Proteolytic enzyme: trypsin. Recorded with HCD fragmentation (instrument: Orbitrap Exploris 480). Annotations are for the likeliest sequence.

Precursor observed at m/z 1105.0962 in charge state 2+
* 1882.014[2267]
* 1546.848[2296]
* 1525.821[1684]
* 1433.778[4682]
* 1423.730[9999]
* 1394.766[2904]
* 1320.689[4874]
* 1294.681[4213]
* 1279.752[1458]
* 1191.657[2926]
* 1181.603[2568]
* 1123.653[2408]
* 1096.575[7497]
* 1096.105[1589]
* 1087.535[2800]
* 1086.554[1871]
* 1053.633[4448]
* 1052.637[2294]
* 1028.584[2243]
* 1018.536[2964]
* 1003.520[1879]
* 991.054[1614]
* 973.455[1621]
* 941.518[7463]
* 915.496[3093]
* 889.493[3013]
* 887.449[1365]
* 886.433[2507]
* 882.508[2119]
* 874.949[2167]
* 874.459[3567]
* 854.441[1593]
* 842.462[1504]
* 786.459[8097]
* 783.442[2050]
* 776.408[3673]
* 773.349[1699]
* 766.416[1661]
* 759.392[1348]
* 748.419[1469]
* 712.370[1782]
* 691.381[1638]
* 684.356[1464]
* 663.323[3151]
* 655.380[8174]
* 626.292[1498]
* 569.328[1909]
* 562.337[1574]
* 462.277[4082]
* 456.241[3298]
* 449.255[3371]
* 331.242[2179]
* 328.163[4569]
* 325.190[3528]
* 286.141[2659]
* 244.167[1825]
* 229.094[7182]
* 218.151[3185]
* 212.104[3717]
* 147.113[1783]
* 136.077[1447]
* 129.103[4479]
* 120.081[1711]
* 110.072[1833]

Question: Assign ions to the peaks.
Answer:
| m/z | ion |
|---|---|
| 110.072 | imm. H |
| 129.103 | y1-H2O |
| 136.077 | imm. Y |
| 147.113 | y1 |
| 212.104 | int. PN |
| 218.151 | y2 |
| 229.094 | b2 |
| 325.190 | int. PNI |
| 328.163 | b3 |
| 449.255 | int. PTHL |
| 462.277 | y4 |
| 562.337 | int. PTHLI |
| 663.323 | b6 |
| 691.381 | int. PTHLIE |
| 712.370 | b12++ |
| 776.408 | b7 |
| 786.459 | y7 |
| 842.462 | y14++ |
| 874.459 | b15++ |
| 889.493 | b8 |
| 915.496 | y8 |
| 941.518 | y16++ |
| 991.054 | y17++ |
| 1018.536 | b9 |
| 1028.584 | y9 |
| 1096.575 | precursor-NH3++ |
| 1181.603 | b10 |
| 1191.657 | y10 |
| 1294.681 | b11 |
| 1320.689 | y11 |
| 1423.730 | b12 |
| 1433.778 | y12 |
| 1546.848 | y13 |
| 1882.014 | y16 |

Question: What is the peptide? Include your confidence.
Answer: NNVPTHLIEYIEPNIMIAK
Confidence: near certain